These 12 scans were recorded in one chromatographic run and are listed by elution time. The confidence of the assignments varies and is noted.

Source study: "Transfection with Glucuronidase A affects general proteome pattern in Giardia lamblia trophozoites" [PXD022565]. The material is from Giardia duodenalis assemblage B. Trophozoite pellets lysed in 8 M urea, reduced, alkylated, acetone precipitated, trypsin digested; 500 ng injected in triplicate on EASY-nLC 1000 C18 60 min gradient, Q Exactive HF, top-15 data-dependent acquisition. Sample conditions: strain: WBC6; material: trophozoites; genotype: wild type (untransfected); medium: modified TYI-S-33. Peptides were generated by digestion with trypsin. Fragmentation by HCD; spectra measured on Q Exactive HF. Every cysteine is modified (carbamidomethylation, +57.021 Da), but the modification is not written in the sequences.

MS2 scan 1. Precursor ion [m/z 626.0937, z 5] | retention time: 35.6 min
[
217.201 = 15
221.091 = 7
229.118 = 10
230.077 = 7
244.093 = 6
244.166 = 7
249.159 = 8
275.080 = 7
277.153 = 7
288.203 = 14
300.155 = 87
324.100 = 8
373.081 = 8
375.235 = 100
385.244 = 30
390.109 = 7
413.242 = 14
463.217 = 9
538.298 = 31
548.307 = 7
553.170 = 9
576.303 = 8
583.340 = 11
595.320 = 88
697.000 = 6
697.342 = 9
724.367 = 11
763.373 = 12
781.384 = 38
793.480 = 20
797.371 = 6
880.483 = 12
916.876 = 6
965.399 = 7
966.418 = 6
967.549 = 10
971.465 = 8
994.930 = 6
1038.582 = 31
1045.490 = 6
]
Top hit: LADIYCNDAFGTAHRPHSSMVGEGYSIR picked at isotope +2 [0.90]
Assigned peaks: 288.203 = y2 | 375.235 = y3 | 538.298 = y4 | 595.320 = y5 | 724.367 = y6 | 781.384 = y7 | 971.465 = y18(2+) | 697.000 = y19(3+) | 300.155 = b3 | 413.242 = b4 | 576.303 = b5 | 965.399 = b8 | 763.373 = y7-H2O | 385.244 = a4 | 548.307 = a5 | 221.091 = int(GY) | 229.118 = int(DI) | 230.077 = int(ND) | 244.093 = int(GEG) | 249.159 = int(IY-CO) | 275.080 = int(CN) | 277.153 = int(IY) | 324.100 = int(YC) | 390.109 = int(CND) | 463.217 = int(ADIY) | 553.170 = int(YCND)

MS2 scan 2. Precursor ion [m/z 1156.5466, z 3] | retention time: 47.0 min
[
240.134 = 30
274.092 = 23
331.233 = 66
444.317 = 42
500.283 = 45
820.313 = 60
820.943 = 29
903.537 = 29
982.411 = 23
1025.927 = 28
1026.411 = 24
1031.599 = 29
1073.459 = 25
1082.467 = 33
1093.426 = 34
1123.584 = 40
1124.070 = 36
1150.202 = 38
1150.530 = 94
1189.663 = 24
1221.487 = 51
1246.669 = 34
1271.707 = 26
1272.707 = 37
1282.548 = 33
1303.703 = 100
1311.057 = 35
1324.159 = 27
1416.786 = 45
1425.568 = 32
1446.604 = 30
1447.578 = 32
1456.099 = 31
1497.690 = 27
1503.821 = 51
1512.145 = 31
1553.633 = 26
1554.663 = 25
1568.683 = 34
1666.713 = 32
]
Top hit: KESEACDCLQGFQICHSLGGGTGAGMGTLLIAK picked at isotope +1 [0.99]
Assigned peaks: 331.233 = y3 | 444.317 = y4 | 903.537 = y9 | 1031.599 = y11 | 1189.663 = y13 | 1246.669 = y14 | 1303.703 = y15 | 1416.786 = y16 | 1503.821 = y17 | 820.943 = y18(2+) | 1123.584 = y23(2+) | 1324.159 = y26(2+) | 820.313 = b7 | 1093.426 = b9 | 1221.487 = b10 | 1425.568 = b12 | 1553.633 = b13 | 1666.713 = b14 | 982.411 = b16(2+) | 1025.927 = b17(2+) | 1082.467 = b18(2+) | 1282.548 = b24(2+) | 1311.057 = b25(2+) | 1512.145 = b29(2+) | 1568.683 = b30(2+) | 240.134 = b2-H2O | 1073.459 = b18-H2O(2+) | 1446.604 = b28-H2O(2+) | 1150.202 = precursor-H2O(3+) | 1150.530 = precursor-NH3(3+)

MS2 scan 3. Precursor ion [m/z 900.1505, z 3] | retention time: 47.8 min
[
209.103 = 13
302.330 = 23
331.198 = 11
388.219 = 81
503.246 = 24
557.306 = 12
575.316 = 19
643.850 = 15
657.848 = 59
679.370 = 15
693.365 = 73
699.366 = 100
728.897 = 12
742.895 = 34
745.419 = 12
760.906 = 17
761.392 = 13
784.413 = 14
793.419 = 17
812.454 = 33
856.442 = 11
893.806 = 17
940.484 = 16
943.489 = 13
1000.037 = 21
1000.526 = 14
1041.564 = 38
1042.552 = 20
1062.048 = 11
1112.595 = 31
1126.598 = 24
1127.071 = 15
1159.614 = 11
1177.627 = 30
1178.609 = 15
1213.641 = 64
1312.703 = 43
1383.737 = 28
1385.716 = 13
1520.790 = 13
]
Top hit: FGIKEGLMTTVHAVTATQLPVDGPSK picked at isotope +1 [0.99]
Assigned peaks: 331.198 = y3 | 388.219 = y4 | 503.246 = y5 | 699.366 = y7 | 812.454 = y8 | 1041.564 = y10 | 1112.595 = y11 | 1213.641 = y12 | 1312.703 = y13 | 1383.737 = y14 | 1520.790 = y15 | 760.906 = y15(2+) | 1062.048 = y21(2+) | 1126.598 = y22(2+) | 575.316 = b5 | 745.419 = b7 | 1177.627 = b11 | 657.848 = b12(2+) | 1385.716 = b13 | 693.365 = b13(2+) | 742.895 = b14(2+) | 793.419 = b15(2+) | 943.489 = b18(2+) | 1000.037 = b19(2+) | 557.306 = b5-H2O | 1159.614 = b11-H2O | 784.413 = b15-H2O(2+) | 893.806 = precursor-H2O(3+) | 209.103 = int(HA)

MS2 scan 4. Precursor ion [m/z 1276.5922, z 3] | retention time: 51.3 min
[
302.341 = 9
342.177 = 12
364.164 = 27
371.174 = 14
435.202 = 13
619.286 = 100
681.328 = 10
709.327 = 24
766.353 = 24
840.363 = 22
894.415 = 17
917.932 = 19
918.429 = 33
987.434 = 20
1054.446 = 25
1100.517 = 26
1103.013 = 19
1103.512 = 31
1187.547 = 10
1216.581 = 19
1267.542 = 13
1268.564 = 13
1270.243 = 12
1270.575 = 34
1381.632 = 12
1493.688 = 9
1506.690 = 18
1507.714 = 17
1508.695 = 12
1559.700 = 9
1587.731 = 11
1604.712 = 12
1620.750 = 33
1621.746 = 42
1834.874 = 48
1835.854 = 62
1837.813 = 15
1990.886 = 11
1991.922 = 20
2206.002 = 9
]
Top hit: NNLTEHMFLSTFANPCIPN[Deamidated]DKLNVCGAFPSACGK picked at isotope +2 [0.40]; NNLTEHMFLSTFANPCIPNDKLN[Deamidated]VCGAFPSACGK picked at isotope +2 [0.25]; NNLTEHMFLSTFAN[Deamidated]PCIPNDKLNVCGAFPSACGK picked at isotope +2 [0.20]; something unlisted [0.15]
Assigned peaks (top candidate): 364.164 = y3 | 435.202 = y4 | 619.286 = y6 | 766.353 = y7 | 894.415 = y9 | 1054.446 = y10 | 1267.542 = y12 | 1835.854 = y17 | 918.429 = y17(2+) | 2206.002 = y20 | 1103.512 = y20(2+) | 1493.688 = y27(2+) | 342.177 = b3 | 709.327 = b6 | 840.363 = b7 | 987.434 = b8 | 1100.517 = b9 | 1187.547 = b10 | 1506.690 = b13 | 1620.750 = b14 | 1990.886 = b17 | 1270.575 = b11-H2O | 681.328 = a6 | 1270.243 = precursor-NH3(3+) | 371.174 = int(PCI) | 1621.746 = b14 13C

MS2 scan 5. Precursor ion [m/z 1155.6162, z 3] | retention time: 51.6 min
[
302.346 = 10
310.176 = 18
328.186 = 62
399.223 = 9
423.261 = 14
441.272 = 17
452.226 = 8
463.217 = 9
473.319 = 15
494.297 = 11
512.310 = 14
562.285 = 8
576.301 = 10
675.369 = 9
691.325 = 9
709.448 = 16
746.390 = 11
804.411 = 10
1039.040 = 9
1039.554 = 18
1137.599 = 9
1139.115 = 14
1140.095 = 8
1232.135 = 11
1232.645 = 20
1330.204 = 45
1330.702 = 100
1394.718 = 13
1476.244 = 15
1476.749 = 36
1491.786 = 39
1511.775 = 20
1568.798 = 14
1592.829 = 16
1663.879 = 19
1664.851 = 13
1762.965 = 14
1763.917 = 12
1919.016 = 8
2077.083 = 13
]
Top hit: EVVIAYEPVWSIGTGVVATPEQAEEVHVGLRK picked at isotope +2 [0.99]
Assigned peaks: 473.319 = y4 | 709.448 = y6 | 1394.718 = y12 | 1491.786 = y13 | 746.390 = y13(2+) | 1592.829 = y14 | 1663.879 = y15 | 1762.965 = y16 | 1919.016 = y18 | 2077.083 = y20 | 1039.040 = y20(2+) | 1139.115 = y22(2+) | 1232.135 = y23(2+) | 1330.204 = y25(2+) | 1476.244 = y27(2+) | 1511.775 = y28(2+) | 328.186 = b3 | 441.272 = b4 | 512.310 = b5 | 675.369 = b6 | 804.411 = b7 | 310.176 = b3-H2O | 423.261 = b4-H2O | 494.297 = b5-H2O | 1232.645 = y23(2+) 13C | 1330.702 = y25(2+) 13C | 1476.749 = y27(2+) 13C

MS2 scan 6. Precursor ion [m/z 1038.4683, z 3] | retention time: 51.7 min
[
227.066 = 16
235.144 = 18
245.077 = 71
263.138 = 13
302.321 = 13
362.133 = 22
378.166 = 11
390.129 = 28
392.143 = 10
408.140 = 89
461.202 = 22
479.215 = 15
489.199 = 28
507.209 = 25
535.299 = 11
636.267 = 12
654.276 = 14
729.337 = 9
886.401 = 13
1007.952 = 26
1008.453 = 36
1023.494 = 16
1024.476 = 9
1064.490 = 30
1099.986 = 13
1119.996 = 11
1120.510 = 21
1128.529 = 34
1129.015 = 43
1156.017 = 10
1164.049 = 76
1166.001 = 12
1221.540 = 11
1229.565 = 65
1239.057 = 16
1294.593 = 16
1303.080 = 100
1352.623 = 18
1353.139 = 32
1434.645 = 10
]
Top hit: EDYVFMAQLNENAERYDEMVETMRK picked at isotope +2 [0.99]
Assigned peaks: 535.299 = y4 | 1023.494 = y8 | 729.337 = y11(2+) | 886.401 = y14(2+) | 1007.952 = y16(2+) | 1064.490 = y17(2+) | 1128.529 = y18(2+) | 1164.049 = y19(2+) | 1229.565 = y20(2+) | 1303.080 = y21(2+) | 1352.623 = y22(2+) | 245.077 = b2 | 408.140 = b3 | 507.209 = b4 | 654.276 = b5 | 1120.510 = y9-H2O | 1119.996 = y18-NH3(2+) | 1294.593 = y21-NH3(2+) | 227.066 = b2-H2O | 390.129 = b3-H2O | 489.199 = b4-H2O | 636.267 = b5-H2O | 1166.001 = b19-H2O(2+) | 479.215 = a4 | 235.144 = int(YV-CO) | 263.138 = int(YV) | 378.166 = int(DYV) | 1008.453 = y16(2+) 13C

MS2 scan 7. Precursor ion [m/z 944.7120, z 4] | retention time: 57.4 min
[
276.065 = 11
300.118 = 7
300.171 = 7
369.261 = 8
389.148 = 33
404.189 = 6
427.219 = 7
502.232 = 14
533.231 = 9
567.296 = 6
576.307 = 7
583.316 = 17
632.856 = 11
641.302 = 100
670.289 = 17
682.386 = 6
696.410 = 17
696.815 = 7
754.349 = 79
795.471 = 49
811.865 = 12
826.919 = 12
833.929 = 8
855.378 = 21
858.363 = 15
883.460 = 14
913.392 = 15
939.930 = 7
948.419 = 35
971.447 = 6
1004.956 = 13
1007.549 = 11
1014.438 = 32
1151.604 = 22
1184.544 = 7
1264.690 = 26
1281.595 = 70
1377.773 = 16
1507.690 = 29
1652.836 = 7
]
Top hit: IVRPTEVPDSGLLCDLLWSDPEPGITGWHENDR picked at isotope +2 [0.99]
Assigned peaks: 404.189 = y3 | 533.231 = y4 | 670.289 = y5 | 913.392 = y7 | 1014.438 = y8 | 1184.544 = y10 | 1281.595 = y11 | 641.302 = y11(2+) | 1507.690 = y13 | 754.349 = y13(2+) | 811.865 = y14(2+) | 855.378 = y15(2+) | 948.419 = y16(2+) | 1004.956 = y17(2+) | 369.261 = b3 | 696.410 = b6 | 795.471 = b7 | 1007.549 = b9 | 1151.604 = b11 | 576.307 = b11(2+) | 1264.690 = b12 | 1377.773 = b13 | 1652.836 = b15 | 826.919 = b15(2+) | 883.460 = b16(2+) | 696.815 = y12-H2O(2+) | 567.296 = b11-H2O(2+) | 276.065 = int(CD) | 300.118 = int(PDS) | 300.171 = int(LW) | 389.148 = int(LCD) | 427.219 = int(PTEV) | 502.232 = int(LLCD)

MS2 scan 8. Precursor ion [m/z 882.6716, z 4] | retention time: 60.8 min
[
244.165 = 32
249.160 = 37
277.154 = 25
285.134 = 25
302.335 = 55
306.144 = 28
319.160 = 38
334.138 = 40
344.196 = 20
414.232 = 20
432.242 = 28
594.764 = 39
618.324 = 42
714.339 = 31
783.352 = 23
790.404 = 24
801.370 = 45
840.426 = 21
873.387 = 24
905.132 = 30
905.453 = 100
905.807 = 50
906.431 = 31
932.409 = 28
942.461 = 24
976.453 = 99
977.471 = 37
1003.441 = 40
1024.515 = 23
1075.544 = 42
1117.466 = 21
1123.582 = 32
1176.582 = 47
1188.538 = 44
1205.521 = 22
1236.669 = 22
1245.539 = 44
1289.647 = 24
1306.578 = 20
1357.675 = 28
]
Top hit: HFVGCLSMANAGPNTNGSQFFLTVADTAWLDGK picked at isotope +1 [0.75]; HFVGCLSMANAGPNTN[Deamidated]GSQFFLTVADTAWLDGK [0.10]; something unlisted [0.15]
Either deamidation, or the instrument picked a heavier isotope.
Assigned peaks (top candidate): 319.160 = y3 | 432.242 = y4 | 618.324 = y5 | 790.404 = y7 | 905.453 = y8 | 1075.544 = y10 | 1176.582 = y11 | 285.134 = b2 | 714.339 = b6 | 801.370 = b7 | 932.409 = b8 | 1003.441 = b9 | 1188.538 = b11 | 594.764 = b11(2+) | 1245.539 = b12 | 414.232 = y4-H2O | 783.352 = b7-H2O

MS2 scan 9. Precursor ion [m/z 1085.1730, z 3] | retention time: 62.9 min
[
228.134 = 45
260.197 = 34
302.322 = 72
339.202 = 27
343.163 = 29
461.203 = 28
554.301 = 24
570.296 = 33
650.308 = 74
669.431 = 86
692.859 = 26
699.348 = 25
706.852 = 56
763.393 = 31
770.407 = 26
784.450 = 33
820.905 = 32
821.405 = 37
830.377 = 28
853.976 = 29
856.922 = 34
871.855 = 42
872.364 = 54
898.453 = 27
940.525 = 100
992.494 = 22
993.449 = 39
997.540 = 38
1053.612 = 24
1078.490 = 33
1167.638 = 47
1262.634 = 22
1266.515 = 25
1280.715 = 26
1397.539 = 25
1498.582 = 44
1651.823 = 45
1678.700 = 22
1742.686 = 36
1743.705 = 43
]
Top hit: ASLNIDGVQVVAINDPFTDCEYMEYM[Oxidation]LK picked at isotope +2 [0.80]; ASLNIDGVQVVAINDPFTDCEYM[Oxidation]EYMLK picked at isotope +2 [0.10]
Too few site-determining ions to place the modification firmly.
Assigned peaks (top candidate): 260.197 = y2 | 570.296 = y4 | 699.348 = y5 | 830.377 = y6 | 993.449 = y7 | 1397.539 = y10 | 1498.582 = y11 | 1742.686 = y13 | 871.855 = y13(2+) | 770.407 = b8 | 898.453 = b9 | 997.540 = b10 | 1167.638 = b12 | 1280.715 = b13 | 1078.490 = precursor-H2O(3+) | 343.163 = int(NID) | 461.203 = int(DPFT) | 872.364 = y13(2+) 13C

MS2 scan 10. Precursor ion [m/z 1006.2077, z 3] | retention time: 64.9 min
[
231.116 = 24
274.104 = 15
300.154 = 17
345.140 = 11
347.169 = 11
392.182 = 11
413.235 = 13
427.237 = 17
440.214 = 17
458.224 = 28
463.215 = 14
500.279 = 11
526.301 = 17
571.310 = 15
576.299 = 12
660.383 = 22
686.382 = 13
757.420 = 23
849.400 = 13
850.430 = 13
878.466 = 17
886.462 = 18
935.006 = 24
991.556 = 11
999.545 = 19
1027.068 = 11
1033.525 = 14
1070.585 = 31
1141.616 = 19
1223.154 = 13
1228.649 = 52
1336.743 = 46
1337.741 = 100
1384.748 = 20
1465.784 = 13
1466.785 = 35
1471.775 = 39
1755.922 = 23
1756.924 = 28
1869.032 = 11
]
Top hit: LASADIYDLAIIGGGISGVSAALEASHTTLK picked at isotope +2 [0.99]
Assigned peaks: 686.382 = y6 | 757.420 = y7 | 886.462 = y8 | 999.545 = y9 | 500.279 = y9(2+) | 1070.585 = y10 | 1141.616 = y11 | 1228.649 = y12 | 1384.748 = y14 | 1471.775 = y15 | 1755.922 = y19 | 878.466 = y19(2+) | 935.006 = y20(2+) | 991.556 = y21(2+) | 1027.068 = y22(2+) | 458.224 = b5 | 571.310 = b6 | 849.400 = b8 | 1033.525 = b10 | 440.214 = b5-H2O | 274.104 = int(SAD) | 300.154 = int(ADI) | 345.140 = int(ASAD) | 392.182 = int(DIY) | 463.215 = int(ADIY) | 1756.924 = y19 13C

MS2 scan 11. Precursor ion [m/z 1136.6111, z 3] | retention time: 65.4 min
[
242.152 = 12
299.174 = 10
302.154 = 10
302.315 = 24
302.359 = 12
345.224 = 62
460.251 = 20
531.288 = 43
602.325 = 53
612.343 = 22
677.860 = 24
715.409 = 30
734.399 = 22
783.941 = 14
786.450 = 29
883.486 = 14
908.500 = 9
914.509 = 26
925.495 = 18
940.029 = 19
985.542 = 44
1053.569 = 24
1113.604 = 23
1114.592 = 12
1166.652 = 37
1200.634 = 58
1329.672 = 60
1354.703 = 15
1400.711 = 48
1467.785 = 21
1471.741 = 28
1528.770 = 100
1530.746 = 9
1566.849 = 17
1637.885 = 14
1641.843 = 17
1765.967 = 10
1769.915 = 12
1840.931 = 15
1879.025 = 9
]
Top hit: KLIQDQQAQIGMLVAQLGAAESQAQALAADGLR picked at isotope +1 [0.99]
Assigned peaks: 345.224 = y3 | 460.251 = y4 | 531.288 = y5 | 602.325 = y6 | 715.409 = y7 | 786.450 = y8 | 914.509 = y9 | 985.542 = y10 | 1113.604 = y11 | 1200.634 = y12 | 1329.672 = y13 | 1400.711 = y14 | 1471.741 = y15 | 1528.770 = y16 | 1641.843 = y17 | 1769.915 = y18 | 1840.931 = y19 | 925.495 = b8 | 1053.569 = b9 | 1166.652 = b10 | 612.343 = b11(2+) | 1354.703 = b12 | 677.860 = b12(2+) | 1467.785 = b13 | 734.399 = b13(2+) | 1566.849 = b14 | 783.941 = b14(2+) | 1637.885 = b15 | 1765.967 = b16 | 883.486 = b16(2+) | 1879.025 = b17 | 940.029 = b17(2+) | 908.500 = b8-NH3 | 242.152 = int(IQ) | 302.154 = int(IGM)

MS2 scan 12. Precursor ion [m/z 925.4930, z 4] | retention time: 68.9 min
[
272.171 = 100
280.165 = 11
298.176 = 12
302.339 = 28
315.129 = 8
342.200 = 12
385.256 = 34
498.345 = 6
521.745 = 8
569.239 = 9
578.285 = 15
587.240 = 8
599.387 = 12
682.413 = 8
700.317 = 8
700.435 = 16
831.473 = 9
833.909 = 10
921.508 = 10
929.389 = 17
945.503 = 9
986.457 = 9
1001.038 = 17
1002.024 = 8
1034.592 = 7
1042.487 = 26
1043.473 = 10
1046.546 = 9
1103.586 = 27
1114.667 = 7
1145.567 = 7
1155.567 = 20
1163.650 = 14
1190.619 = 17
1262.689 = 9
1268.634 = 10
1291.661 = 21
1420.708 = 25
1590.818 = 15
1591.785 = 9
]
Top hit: DQAGSGAINDILLLDVTPLSLGIETSGTNMTTLIPR picked at isotope +2 [0.99]
Assigned peaks: 272.171 = y2 | 385.256 = y3 | 498.345 = y4 | 599.387 = y5 | 700.435 = y6 | 831.473 = y7 | 945.503 = y8 | 1103.586 = y10 | 1190.619 = y11 | 1291.661 = y12 | 1420.708 = y13 | 1590.818 = y15 | 1001.038 = y19(2+) | 315.129 = b3 | 587.240 = b7 | 700.317 = b8 | 929.389 = b10 | 1042.487 = b11 | 1155.567 = b12 | 1268.634 = b13 | 682.413 = y6-H2O | 1262.689 = y24-H2O(2+) | 569.239 = b7-H2O | 280.165 = int(VTP-H2O) | 298.176 = int(VTP) | 342.200 = int(DIL)